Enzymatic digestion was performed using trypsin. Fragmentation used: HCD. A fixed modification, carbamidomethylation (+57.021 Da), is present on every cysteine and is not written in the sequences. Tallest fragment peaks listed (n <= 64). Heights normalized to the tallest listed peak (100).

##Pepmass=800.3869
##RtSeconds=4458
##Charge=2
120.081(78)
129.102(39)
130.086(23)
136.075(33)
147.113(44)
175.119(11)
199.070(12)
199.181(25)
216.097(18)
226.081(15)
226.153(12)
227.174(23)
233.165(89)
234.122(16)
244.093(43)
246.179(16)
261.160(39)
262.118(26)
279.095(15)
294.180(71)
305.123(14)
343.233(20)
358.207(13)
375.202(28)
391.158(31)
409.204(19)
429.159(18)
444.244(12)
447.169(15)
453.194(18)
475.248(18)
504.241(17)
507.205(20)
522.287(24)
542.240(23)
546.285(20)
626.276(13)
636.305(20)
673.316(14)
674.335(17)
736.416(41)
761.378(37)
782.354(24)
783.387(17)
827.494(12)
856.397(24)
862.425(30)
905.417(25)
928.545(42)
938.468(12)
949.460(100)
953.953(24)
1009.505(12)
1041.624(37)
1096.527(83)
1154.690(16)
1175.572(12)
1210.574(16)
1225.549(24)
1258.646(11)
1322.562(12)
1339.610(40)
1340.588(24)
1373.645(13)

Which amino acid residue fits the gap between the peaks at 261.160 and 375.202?
The spacing of 114.042 matches asparagine (N), whose residue mass is 114.043.

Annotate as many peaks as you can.
immonium F: 120.081
y1-H2O: 129.102
y1-NH3: 130.086
y1: 147.113
internal-SQ: 216.097
internal-NE-H2O: 226.081
a2: 233.165
internal-FN-CO: 234.122
internal-NE: 244.093
y2: 246.179
b2: 261.160
internal-FN: 262.118
b3: 375.202
internal-FNE: 391.158
y4: 475.248
b4: 504.241
y5: 546.285
y6: 674.335
y7: 761.378
y8: 862.425
y9: 949.460
y10: 1096.527
y11: 1225.549
y12-NH3: 1322.562
y12: 1339.610

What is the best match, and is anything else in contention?
IFNEFSTSQANDVK
Estimated probability: 99%
Lower-ranked matches: none in contention

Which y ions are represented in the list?
y1, y2, y4, y5, y6, y7, y8, y9, y10, y11 and y12.

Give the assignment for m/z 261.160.
m/z 261.160 corresponds to b2, i.e. the first 2 residues (IF), charge 1+.

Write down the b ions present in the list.
b2, b3 and b4.

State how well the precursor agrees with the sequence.
+1.0 ppm, based on a calculated m/z of 800.3861.